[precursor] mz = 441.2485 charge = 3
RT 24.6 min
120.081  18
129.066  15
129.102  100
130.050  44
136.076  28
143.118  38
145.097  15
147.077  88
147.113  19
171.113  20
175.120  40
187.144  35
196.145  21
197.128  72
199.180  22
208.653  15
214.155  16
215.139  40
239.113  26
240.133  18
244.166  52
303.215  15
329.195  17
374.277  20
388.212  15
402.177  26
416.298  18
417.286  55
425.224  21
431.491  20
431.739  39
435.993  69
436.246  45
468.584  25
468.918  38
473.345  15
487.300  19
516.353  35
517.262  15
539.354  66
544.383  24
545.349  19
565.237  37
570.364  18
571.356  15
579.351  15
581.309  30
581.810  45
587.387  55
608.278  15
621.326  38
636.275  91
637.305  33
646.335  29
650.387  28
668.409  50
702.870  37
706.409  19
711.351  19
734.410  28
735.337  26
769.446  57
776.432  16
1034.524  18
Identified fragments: y1-18 (129.102), immonium Y (136.076), y1 (147.113), b2 (239.113), b3 (402.177), y3 (417.286), y4 (516.353), b4 (565.237), y5-17 (570.364), y5 (587.387), a5 (608.278), b5 (636.275), b6 (735.337)
Top candidate: THYYAVAVVK(carb)K (prob. 0.90)
Mass error: +3.5 ppm
Cleavages seen: 8 of 10
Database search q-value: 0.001
Measured neutral mass: 1320.724 Da
Order not fixed by the main ion series: T1-H2, V9-K10

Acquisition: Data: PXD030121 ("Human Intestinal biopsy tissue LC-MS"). The sample was sourced from Homo sapiens. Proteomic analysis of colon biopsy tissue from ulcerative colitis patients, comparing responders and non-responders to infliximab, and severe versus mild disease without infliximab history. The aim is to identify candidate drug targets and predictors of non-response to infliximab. Recorded for this sample: material: colon biopsy tissue; clinical group: severe ulcerative colitis; treatment: none (no infliximab history). The protein sample was treated with trypsin for digestion. The peptide ions were fragmented by HCD; the mass spectrometer was Orbitrap Exploris 480.